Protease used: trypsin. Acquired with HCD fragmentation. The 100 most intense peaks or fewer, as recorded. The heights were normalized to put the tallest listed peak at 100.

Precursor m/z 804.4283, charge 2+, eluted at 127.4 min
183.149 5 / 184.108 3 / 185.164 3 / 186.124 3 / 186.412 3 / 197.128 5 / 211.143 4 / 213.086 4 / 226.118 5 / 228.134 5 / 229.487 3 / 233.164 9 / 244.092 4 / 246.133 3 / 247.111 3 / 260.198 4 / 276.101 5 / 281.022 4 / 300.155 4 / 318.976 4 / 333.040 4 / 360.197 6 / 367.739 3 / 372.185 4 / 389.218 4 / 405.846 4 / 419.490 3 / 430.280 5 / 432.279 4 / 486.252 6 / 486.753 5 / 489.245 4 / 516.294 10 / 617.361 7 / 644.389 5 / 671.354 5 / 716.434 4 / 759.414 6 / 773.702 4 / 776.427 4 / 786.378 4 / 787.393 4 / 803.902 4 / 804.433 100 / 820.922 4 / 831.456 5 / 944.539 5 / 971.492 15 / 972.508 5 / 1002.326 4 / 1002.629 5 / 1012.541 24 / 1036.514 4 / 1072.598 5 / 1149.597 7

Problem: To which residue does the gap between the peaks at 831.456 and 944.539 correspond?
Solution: Subtraction gives 113.083, which matches the residue mass of leucine or isoleucine (L/I) (113.084).

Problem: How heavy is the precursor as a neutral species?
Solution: Applying (m/z − 1.00728) × 2 yields 1606.842 Da.

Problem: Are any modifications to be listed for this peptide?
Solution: Yes, report oxidation on M4.

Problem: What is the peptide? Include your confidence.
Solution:
  LFQM[Oxidation]QIDVANTALK [very high]

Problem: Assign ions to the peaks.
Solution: 233.164 is a2; 260.198 is y2; 389.218 is b3; 432.279 is y4; 617.361 is y6; 716.434 is y7; 831.456 is y8; 944.539 is y9; 1072.598 is y10

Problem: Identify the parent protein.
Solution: Chlorosome envelope protein B (csmB, Q46383), residues 23 to 36.

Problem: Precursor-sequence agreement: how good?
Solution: The mass error is +2.0 ppm, as the calculated m/z is 804.4267.

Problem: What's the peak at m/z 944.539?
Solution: The annotation at m/z 944.539 is y9, which stands for the last 9 residues (IDVANTALK), charge 1+.